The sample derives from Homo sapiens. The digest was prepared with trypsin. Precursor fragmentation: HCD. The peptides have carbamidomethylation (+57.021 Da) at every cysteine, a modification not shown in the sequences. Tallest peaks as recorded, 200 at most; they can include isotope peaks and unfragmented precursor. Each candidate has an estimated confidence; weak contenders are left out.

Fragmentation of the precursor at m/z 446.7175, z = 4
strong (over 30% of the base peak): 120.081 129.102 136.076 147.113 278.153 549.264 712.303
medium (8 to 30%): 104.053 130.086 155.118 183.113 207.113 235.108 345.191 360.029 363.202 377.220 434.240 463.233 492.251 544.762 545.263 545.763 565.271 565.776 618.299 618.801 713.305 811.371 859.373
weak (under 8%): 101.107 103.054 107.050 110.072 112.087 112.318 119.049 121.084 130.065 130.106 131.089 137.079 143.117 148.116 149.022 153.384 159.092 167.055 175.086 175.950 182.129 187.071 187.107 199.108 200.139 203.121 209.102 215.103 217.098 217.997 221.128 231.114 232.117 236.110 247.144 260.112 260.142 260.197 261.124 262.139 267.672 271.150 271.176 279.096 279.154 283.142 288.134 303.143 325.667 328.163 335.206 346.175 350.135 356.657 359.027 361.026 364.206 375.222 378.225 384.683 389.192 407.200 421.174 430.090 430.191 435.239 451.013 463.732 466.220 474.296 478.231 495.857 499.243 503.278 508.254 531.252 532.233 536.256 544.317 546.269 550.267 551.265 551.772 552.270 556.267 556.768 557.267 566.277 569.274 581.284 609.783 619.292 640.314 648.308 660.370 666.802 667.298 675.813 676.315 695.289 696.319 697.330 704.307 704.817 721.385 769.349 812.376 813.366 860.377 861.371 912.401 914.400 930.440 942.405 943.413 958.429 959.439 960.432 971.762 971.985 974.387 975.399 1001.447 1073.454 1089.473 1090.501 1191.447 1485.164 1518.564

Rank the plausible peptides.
{"KAYADFYRNYDVMK": 0.99}

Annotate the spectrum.
a1 101.11
imm M 104.05
imm R-NH3 112.09
imm F 120.08
imm F isotope 121.08
y1-H2O 129.10
y1-NH3 130.09
y1-H2O isotope 130.11
y1-NH3 isotope 131.09
imm Y 136.08
imm Y isotope 137.08
y1 147.11
y1 isotope 148.12
b2-H2O 182.13
b2-NH3 183.11
AD internal 187.07
DV-CO internal 187.11
b2 200.14
VM-CO internal 203.12
AY-CO internal 207.11
DV internal 215.10
VM internal 231.11
VM internal isotope 232.12
AY internal 235.11
AY internal isotope 236.11
y2-H2O 260.14
y2-NH3 261.12
RN internal 271.15
y2 278.15
YD internal 279.10
y2 isotope 279.15
y5++ 328.16
a3 335.21
b3-H2O 345.19
b3-NH3 346.18
YAD internal 350.14
b3 363.20
b3 isotope 364.21
y3 377.22
y3 isotope 378.23
AYAD internal 421.17
b4 434.24
y7++ 463.23
y7++ isotope 463.73
y4 492.25
b8-H2O++ 499.24
b8++ 508.25
b5-H2O 531.25
b5-NH3 532.23
y8-NH3++ 536.26
y8++ 544.76
y8++ isotope 545.26
y8++ 2nd isotope 545.76
y8++ 3rd isotope 546.27
b5 549.26
b5 isotope 550.27
b5 2nd isotope 551.27
b5 3rd isotope 552.27
b9-H2O++ 556.27
b9-NH3++ 556.77
b9-NH3++ isotope 557.27
b9++ 565.27
b9++ isotope 565.78
b9++ 2nd isotope 566.28
FYRN internal 581.28
y9-NH3++ 609.78
y9++ 618.30
y9++ isotope 618.80
y10-H2O++ 666.80
y10-NH3++ 667.30
y10++ 675.81
y10++ isotope 676.32
y6 769.35

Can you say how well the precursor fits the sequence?
We calculate m/z 446.7173, so the error is +0.5 ppm.